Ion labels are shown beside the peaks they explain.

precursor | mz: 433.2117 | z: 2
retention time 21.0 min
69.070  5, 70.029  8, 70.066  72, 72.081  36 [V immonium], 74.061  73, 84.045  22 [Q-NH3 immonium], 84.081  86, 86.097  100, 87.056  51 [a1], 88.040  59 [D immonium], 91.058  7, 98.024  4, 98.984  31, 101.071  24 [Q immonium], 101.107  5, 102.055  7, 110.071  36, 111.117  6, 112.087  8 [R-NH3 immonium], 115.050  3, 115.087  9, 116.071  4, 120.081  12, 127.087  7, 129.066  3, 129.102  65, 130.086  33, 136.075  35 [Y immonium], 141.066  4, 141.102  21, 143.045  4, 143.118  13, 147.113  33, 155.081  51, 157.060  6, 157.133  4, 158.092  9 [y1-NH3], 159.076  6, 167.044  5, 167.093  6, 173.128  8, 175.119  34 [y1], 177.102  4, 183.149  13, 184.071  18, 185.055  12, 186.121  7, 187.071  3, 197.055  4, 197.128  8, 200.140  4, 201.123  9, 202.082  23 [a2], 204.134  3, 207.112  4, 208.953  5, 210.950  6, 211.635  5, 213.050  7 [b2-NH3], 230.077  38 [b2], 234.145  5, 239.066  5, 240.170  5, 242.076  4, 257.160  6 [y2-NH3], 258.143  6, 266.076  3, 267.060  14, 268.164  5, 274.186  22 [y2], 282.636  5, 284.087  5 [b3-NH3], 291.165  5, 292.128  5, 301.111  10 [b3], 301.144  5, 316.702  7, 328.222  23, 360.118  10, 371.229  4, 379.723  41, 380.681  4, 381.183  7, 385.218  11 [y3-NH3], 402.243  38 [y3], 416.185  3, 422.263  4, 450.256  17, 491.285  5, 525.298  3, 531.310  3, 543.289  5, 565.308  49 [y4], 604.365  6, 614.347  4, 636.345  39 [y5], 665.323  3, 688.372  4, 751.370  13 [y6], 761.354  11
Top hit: NDAYQVR
Confidence: high
Precursor mass error: -0.2 ppm | Bonds covered: 6 of 6 | Cleavage: one end was not made by the enzyme

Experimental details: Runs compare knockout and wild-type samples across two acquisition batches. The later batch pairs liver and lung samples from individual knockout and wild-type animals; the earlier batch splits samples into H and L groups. Recorded for this sample: material: liver. Proteins were subjected to digestion with trypsin. Fragmentation used: HCD.